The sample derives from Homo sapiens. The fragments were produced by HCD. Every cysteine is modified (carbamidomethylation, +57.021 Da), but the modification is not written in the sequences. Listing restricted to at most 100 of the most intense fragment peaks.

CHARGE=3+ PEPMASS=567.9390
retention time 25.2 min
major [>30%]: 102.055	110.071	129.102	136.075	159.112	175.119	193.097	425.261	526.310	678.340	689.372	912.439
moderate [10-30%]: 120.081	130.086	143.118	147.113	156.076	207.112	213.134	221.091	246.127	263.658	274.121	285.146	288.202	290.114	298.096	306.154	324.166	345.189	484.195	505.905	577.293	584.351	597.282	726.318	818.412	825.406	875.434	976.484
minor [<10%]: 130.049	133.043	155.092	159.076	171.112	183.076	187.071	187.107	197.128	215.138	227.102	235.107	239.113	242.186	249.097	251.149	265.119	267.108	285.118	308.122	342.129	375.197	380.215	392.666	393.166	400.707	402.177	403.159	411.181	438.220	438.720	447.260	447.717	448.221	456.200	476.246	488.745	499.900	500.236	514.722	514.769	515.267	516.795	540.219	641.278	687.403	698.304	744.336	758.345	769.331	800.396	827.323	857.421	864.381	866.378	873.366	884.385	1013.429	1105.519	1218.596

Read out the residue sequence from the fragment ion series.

The neutral mass calculated from the precursor m/z 567.9390 and charge 3+ is 1700.795 Da.

Beginning at water plus a proton (19.018), read the y ions from the C-terminus:
y1 175.119: +156.101 = R
y2 288.202: +113.083 = L/I
y3 425.261: +137.059 = H
y4 526.310: +101.049 = T
y5 689.372: +163.062 = Y
y6 818.412: +129.040 = E
y7 875.434: +57.022 = G
y8 976.484: +101.050 = T
y9 1105.519: +129.035 = E
y10 1218.596: +113.077 = L/I
MH+ - last y ion: 483.21 = a stretch of undetermined residues

b ladder, starting at 1.007 for a proton, read from the N-terminus:
b2 187.107: +186.100 = a gap that fits S + V (order open)
b3 324.166: +137.059 = H
b4 484.195: +160.029 = C(+57.02)
b5 597.282: +113.087 = L/I
b6 726.318: +129.036 = E
b8 884.385: +158.067 = a gap that fits A + S, or G + T (order open)
b9 1013.429: +129.044 = E

Result: (186.100 Da)HCLETGEYTHLR, incomplete where a mass is shown. Mass does not tell L from I, so L stands for either.

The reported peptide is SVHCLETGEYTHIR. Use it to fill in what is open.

Gap 186.100 -> SV (186.100)
Its calculated mass is 1700.794 Da, and the precursor gives 1700.795.

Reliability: confident
Fragment assignments:
m/z 102.055: E immonium
m/z 110.071: H immonium
m/z 133.043: C(cam) immonium
m/z 136.075: Y immonium
m/z 159.076: TG internal
m/z 159.112: a2
m/z 175.119: y1
m/z 187.071: GE internal
m/z 187.107: b2
m/z 213.134: y3^2
m/z 239.113: TH internal
m/z 246.127: CL-CO internal
m/z 251.149: HI internal
m/z 263.658: y4^2
m/z 265.119: YT internal
m/z 274.121: CL internal
m/z 288.202: y2
m/z 298.096: HC internal
m/z 306.154: b3-H2O
m/z 324.166: b3
m/z 345.189: y5^2
m/z 400.707: y6-H2O^2
m/z 402.177: YTH internal
m/z 411.181: HCL internal
m/z 425.261: y3
m/z 438.220: y7^2
m/z 438.720: y7^2+i
m/z 456.200: a4
m/z 484.195: b4
m/z 488.745: y8^2
m/z 505.905: y12^3
m/z 526.310: y4
m/z 540.219: HCLE internal
m/z 597.282: b5
m/z 689.372: y5
m/z 726.318: b6
m/z 758.345: y12^2
m/z 800.396: y6-H2O
m/z 818.412: y6
m/z 857.421: y7-H2O
m/z 866.378: b8-H2O
m/z 875.434: y7
m/z 884.385: b8
m/z 976.484: y8
m/z 1013.429: b9
m/z 1105.519: y9
m/z 1218.596: y10